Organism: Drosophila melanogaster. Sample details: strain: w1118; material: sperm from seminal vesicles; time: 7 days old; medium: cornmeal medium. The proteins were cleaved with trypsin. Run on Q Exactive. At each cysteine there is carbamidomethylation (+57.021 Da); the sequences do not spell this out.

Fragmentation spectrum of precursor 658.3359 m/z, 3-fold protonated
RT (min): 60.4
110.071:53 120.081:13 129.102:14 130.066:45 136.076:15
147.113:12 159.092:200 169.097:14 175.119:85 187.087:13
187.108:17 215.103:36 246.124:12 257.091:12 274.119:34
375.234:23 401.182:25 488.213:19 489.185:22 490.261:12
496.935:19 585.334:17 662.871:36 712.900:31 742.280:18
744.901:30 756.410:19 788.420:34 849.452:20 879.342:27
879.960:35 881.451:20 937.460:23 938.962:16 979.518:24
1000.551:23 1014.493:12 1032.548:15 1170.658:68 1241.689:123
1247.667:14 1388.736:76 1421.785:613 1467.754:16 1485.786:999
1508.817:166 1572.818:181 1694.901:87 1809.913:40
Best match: VDWSPM[+15.9949]AGITGTRPVVDR (confidence 0.99)
Mods: oxidation on M6; Monoisotopic mass: 1971.9836 Da; Mass error: +1.1 ppm; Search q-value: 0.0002; From protein: Tektin (Tektin-A, Q9V3M9); Location: 164-181; Taxon: Drosophila melanogaster; Observed mass: 1971.986 Da; Residues the ladder does not order: G8-I9, T10-R13, P14-D17
Ions assigned:
mz,ion
159.092,imm(W)
175.119,y1+
187.108,a2+
215.103,b2+
246.124,internal WS-CO
274.119,internal WS
401.182,b3+
488.213,b4+
585.334,y5+
879.960,y16++
937.460,y17++
1000.551,y9+
1170.658,y11+
1241.689,y12+
1388.736,y13+
1421.785,y14-CH4SO+
1485.786,y14+
1508.817,y15-CH4SO+
1572.818,y15+
1694.901,y16-CH4SO+
1809.913,y17-CH4SO+